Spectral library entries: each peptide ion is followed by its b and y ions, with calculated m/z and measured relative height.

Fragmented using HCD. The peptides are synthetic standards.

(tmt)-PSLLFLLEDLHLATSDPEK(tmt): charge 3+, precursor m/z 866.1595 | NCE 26
Mz 376.276 Int 0.120 <y1>
Mz 414.255 Int 0.010 <b2>
Mz 505.318 Int 0.020 <y2>
Mz 527.339 Int 0.030 <b3>
Mz 602.371 Int 1.000 <y3>
Mz 613.833 Int 0.200 <y9++>
Mz 640.423 Int 0.080 <b4>
Mz 670.375 Int 0.140 <y10++>
Mz 717.398 Int 0.120 <y4>
Mz 727.888 Int 0.030 <y11++>
Mz 754.440 Int 0.710 <b11++>
Mz 787.492 Int 0.120 <b5>
Mz 804.430 Int 0.200 <y5>
Mz 810.982 Int 0.550 <b12++>
Mz 846.500 Int 0.420 <b13++>
Mz 848.951 Int 0.010 <y13++>
Mz 897.024 Int 0.120 <b14++>
Mz 900.576 Int 0.160 <b6>
Mz 905.478 Int 0.370 <y6>
Mz 940.540 Int 0.030 <b15++>
Mz 976.515 Int 0.620 <y7>
Mz 979.028 Int 0.010 <y15++>
Mz 998.054 Int 0.520 <b16++>
Mz 1013.660 Int 0.070 <b7>
Mz 1089.599 Int 0.330 <y8>
Mz 1111.101 Int 0.020 <b18++>
Mz 1142.702 Int 0.060 <b8>
Mz 1226.658 Int 0.080 <y9>
Mz 1257.729 Int 0.390 <b9>
Mz 1370.813 Int 0.330 <b10>
Mz 1583.811 Int 0.010 <y12>

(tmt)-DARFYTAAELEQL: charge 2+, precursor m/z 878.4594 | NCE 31
Mz 132.102 Int 0.030 <y1>
Mz 260.160 Int 0.130 <y2>
Mz 345.197 Int 0.190 <b1>
Mz 389.203 Int 0.040 <y3>
Mz 416.234 Int 0.010 <b2>
Mz 492.261 Int 0.020 <b6++>
Mz 502.287 Int 0.010 <y4>
Mz 527.780 Int 0.060 <b7++>
Mz 563.298 Int 0.100 <b8++>
Mz 572.335 Int 0.020 <b3>
Mz 627.819 Int 0.760 <b9++>
Mz 684.361 Int 0.450 <b10++>
Mz 702.367 Int 0.020 <y6>
Mz 719.404 Int 0.010 <b4>
Mz 748.883 Int 1.000 <b11++>
Mz 812.912 Int 0.620 <b12++>
Mz 882.467 Int 0.040 <b5>
Mz 983.515 Int 0.020 <b6>
Mz 1037.515 Int 0.020 <y9>
Mz 1054.552 Int 0.030 <b7>
Mz 1125.589 Int 0.060 <b8>
Mz 1254.632 Int 0.180 <b9>
Mz 1367.716 Int 0.080 <b10>
Mz 1411.722 Int 0.070 <y12>
Mz 1496.758 Int 0.130 <b11>

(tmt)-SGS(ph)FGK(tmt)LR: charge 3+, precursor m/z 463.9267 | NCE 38
Mz 175.119 Int 0.780 <y1>
Mz 288.203 Int 0.080 <y2>
Mz 317.202 Int 0.100 <b1>
Mz 323.234 Int 0.040 <y3++>
Mz 351.745 Int 0.140 <y4++>
Mz 374.224 Int 0.110 <b2>
Mz 425.279 Int 1.000 <y5++>
Mz 551.789 Int 0.040 <b6++>
Mz 608.331 Int 0.020 <b7++>